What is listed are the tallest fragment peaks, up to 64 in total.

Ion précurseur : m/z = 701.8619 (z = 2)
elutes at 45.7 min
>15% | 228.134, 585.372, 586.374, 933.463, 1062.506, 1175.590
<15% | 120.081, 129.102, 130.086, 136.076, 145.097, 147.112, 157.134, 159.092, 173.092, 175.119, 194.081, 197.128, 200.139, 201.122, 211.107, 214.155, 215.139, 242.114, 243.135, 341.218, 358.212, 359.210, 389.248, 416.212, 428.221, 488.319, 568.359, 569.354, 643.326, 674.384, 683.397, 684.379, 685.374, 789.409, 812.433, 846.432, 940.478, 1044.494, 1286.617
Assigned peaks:
y1 +R 175.119
y3 +TL 389.248
y4 +V 488.319
y6 +GE 674.384
y7 +N(+0.98) 789.409
y8 +G 846.432
y9 +S 933.463
y10 +E 1062.506
y11 +I 1175.590
b2 +VQ 228.134
b3 +I 341.218
y10-H2O 1044.494
y12-NH3 1286.617
y12-H2O^2 643.326
b2-NH3 211.107
a2 200.139
int. TL-H2O 197.128
int. VT 201.122
int. TL 215.139
int. IE 243.135
Top candidate: VQIESGN(+0.98)GEVTLR
Assignment confidence: near certain
Modified residues: deamidation on N7
Elemental formula: C58H99N17O23
Theoretical neutral mass: 1401.7100 Da
Precursor error: -0.5 ppm
Share of listed intensity explained: 50%
Cleavages seen: 9 of 12
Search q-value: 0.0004
Taxon: Dicentrarchus labrax
Neutral mass: 1401.709 Da

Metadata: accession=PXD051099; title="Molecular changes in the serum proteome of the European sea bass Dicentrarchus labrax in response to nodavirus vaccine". Sample source (organism): Dicentrarchus labrax. Serum proteins run briefly into SDS-PAGE, excised as a single band, trypsin digested; peptides separated by reverse-phase nanoLC (Vanquish Neo) and analysed label-free on an Orbitrap Exploris 480. Conditions of this sample: material: blood serum. Digestion protease: trypsin. MS used: Orbitrap Exploris 480.